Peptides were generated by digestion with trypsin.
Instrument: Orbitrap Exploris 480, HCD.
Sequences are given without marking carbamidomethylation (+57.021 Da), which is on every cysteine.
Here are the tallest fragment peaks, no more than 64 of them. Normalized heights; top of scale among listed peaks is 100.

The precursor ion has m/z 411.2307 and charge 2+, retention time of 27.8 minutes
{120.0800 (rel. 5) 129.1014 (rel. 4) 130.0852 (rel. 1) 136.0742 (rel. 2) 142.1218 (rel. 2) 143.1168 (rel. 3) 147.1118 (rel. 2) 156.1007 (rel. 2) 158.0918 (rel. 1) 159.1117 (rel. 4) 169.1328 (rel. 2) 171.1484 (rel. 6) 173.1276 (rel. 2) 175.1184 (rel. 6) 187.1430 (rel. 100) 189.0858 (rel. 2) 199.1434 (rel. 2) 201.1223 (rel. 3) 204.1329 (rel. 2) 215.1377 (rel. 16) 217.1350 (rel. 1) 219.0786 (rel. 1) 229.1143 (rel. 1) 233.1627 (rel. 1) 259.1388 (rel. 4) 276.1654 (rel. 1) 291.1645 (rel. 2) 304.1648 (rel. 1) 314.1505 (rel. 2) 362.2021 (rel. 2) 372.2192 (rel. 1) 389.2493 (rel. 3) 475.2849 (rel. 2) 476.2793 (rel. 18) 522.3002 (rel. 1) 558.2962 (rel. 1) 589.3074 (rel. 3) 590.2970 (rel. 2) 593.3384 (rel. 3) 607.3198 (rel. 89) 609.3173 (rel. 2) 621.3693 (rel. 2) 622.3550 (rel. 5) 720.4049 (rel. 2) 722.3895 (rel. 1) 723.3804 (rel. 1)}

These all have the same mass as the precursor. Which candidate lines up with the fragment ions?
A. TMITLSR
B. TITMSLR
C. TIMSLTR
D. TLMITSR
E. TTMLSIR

TIMSLTR, candidate C. The matched b and y ions number 3 for A, 5 for B, 8 for C, 6 for D and 2 for E.

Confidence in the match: 99%
Fragment annotation:
| m/z | ion |
|---|---|
| 158.0918 | y1-17 |
| 173.1276 | internal SL-28 |
| 175.1184 | y1 |
| 187.1430 | a2 |
| 201.1223 | internal SL |
| 215.1377 | b2 |
| 219.0786 | internal MS |
| 259.1388 | y2-17 |
| 276.1654 | y2 |
| 304.1648 | y5(2+) |
| 372.2192 | y3-17 |
| 389.2493 | y3 |
| 476.2793 | y4 |
| 589.3074 | y5-18 |
| 590.2970 | y5-17 |
| 607.3198 | y5 |
| 720.4049 | y6 |